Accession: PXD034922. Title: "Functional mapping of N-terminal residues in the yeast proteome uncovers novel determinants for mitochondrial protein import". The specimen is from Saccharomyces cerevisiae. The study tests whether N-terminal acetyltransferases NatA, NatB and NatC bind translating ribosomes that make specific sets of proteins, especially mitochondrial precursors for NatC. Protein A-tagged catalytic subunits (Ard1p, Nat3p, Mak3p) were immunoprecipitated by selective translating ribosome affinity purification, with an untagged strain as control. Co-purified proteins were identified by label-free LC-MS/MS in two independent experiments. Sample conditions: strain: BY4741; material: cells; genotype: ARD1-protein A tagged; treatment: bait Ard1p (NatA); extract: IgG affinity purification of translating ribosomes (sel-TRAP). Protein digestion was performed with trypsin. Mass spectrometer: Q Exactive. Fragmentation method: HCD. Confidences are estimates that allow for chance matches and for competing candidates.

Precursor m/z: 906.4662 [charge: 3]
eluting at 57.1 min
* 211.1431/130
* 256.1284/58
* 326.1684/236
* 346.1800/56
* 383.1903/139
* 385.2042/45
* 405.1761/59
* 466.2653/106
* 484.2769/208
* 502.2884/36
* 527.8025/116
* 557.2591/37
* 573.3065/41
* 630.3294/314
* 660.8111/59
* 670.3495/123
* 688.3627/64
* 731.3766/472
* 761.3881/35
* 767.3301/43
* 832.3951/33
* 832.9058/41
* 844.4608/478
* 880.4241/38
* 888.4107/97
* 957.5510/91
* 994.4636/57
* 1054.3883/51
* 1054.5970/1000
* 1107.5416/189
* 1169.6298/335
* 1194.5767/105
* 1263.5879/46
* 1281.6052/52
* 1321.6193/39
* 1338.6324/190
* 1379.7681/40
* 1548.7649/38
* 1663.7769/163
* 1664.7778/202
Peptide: SPASSEAHLNLSSGPIDPILTGNIGNR
Posterior probability: 0.99
Modified residues: none | Error: -0.5 ppm | Cleavages seen: 16 of 26 | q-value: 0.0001 | Source protein: Serine/threonine-protein kinase KSP1 (KSP1, P38691) | Protein positions: 784-810 | Species: Saccharomyces cerevisiae | Neutral mass: 2716.377 Da
Peak labels: 346.18 -> y3, 573.31 -> y5, 630.33 -> y6, 731.38 -> y7, 844.46 -> y8, 957.55 -> y9, 1054.60 -> y10, 527.80 -> y10^2+, 1169.63 -> y11, 1379.77 -> y13, 256.13 -> b3, 767.33 -> b8, 880.42 -> b9, 994.46 -> b10, 1107.54 -> b11, 1194.58 -> b12, 1281.61 -> b13, 1338.63 -> b14, 1548.76 -> b16, 1663.78 -> b17, 832.40 -> b17^2+, 1263.59 -> b13-18, 1321.62 -> b14-17, 660.81 -> b14-18^2+, 211.14 -> internal-PI, 326.17 -> internal-PID, 383.19 -> internal-GPID, 1664.78 -> b17 M+1